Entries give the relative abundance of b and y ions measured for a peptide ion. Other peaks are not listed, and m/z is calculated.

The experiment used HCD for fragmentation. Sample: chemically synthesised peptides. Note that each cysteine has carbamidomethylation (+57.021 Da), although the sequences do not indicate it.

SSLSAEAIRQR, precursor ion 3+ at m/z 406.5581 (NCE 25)
175.07	113	b2
175.12	88	y1
322.20	45	y5 2+
386.72	30	y6 2+
422.24	141	y7 2+
459.28	16	y3
465.76	999	y8 2+
522.30	872	y9 2+
565.82	234	y10 2+

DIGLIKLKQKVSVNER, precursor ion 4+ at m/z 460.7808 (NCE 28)
175.12	19	y1
229.12	54	b2
286.14	11	b3
302.66	1	y5 2+
304.16	3	y2
352.19	3	y6 2+
416.24	9	y7 2+
418.20	15	y3
443.61	15	y11 3+
480.27	7	y8 2+
481.30	62	y12 3+
512.31	7	b5
517.27	10	y4
518.99	38	y13 3+
538.00	999	y14 3+
544.31	16	y9 2+
575.70	9	y15 3+
600.86	27	y10 2+
604.30	61	y5
664.90	35	y11 2+
703.37	26	y6
721.45	21	y12 2+
831.47	5	y7

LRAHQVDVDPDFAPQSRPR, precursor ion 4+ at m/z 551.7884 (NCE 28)
175.12	15	y1
239.65	14	b4 2+
270.19	8	b2
272.17	11	y2
303.68	300	b5 2+
353.21	117	b6 2+
370.71	33	y6 2+
390.87	189	y10 3+
406.23	22	y7 2+
410.72	358	b7 2+
429.21	27	y11 3+
460.26	69	b8 2+
478.29	173	b4
479.76	239	y8 2+
517.77	353	b9 2+
537.28	68	y9 2+
585.80	999	y10 2+
606.35	65	b5
623.81	58	b11 2+
643.32	211	y11 2+
692.85	137	y12 2+
697.35	23	b12 2+
697.69	11	y18 3+
705.42	9	b6
732.87	7	b13 2+
740.42	15	y6
750.37	283	y13 2+
799.90	119	y14 2+
820.44	49	b7
863.93	13	y15 2+
919.51	18	b8
1034.54	61	b9

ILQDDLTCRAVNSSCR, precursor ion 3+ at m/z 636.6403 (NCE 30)
175.12	17	y1
227.18	124	b2
355.23	15	b3
509.21	16	y4
555.25	121	y9 2+
605.77	113	y10 2+
623.26	48	y5
662.32	161	y11 2+
719.83	227	y12 2+
777.34	482	y13 2+
841.37	999	y14 2+
897.91	309	y15 2+
949.46	41	y8
959.45	15	b8

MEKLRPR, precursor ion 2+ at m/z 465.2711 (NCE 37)
175.12	999	y1
272.17	381	y2
335.23	667	y5 2+
399.75	148	y6 2+
798.49	139	y6

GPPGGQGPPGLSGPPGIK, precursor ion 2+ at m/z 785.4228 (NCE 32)
147.11	128	y1
155.08	761	b2
252.13	177	b3
260.20	18	y2
309.16	197	b4
317.22	44	y3
366.18	210	b5
414.27	132	y4
494.24	352	b6
510.30	122	y11 2+
511.32	369	y5
551.26	284	b7
568.35	277	y6
648.31	40	b8
655.38	374	y7
708.39	360	y16 2+
745.36	25	b9
756.91	579	y17 2+
768.46	76	y8
802.38	26	b10
825.48	115	y9
915.47	94	b11
922.54	301	y10
1002.50	94	b12
1019.59	917	y11
1059.52	122	b13
1076.61	951	y12
1156.57	43	b14
1204.67	91	y13
1261.69	174	y14
1318.71	254	y15
1415.76	999	y16
1423.73	25	b17

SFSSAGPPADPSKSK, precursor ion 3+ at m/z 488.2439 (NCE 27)
147.11	45	y1
234.14	22	y2
235.11	301	b2
273.67	80	y5 2+
322.14	52	b3
415.22	12	y8 2+
463.75	344	y9 2+
492.26	325	y10 2+
527.78	198	y11 2+
537.23	22	b6
546.32	242	y5
571.30	202	y12 2+
614.81	999	y13 2+
658.81	22	b14 2+
661.35	70	y6
732.39	39	y7
829.44	150	y8
926.49	65	y9
983.52	30	y10

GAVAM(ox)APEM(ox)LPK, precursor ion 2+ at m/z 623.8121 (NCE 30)
129.07	30	b2
147.11	25	y1
228.13	466	b3
244.17	245	y2
299.17	180	b4
357.25	56	y3
365.69	40	y6 2+
446.21	103	b5
474.73	119	y8 2+
504.29	64	y4
510.25	173	y9 2+
517.24	81	b6
633.33	36	y5
730.38	999	y6
801.42	774	y7
890.37	15	b9
948.45	395	y8
1003.46	29	b10
1019.49	346	y9
1118.56	14	y10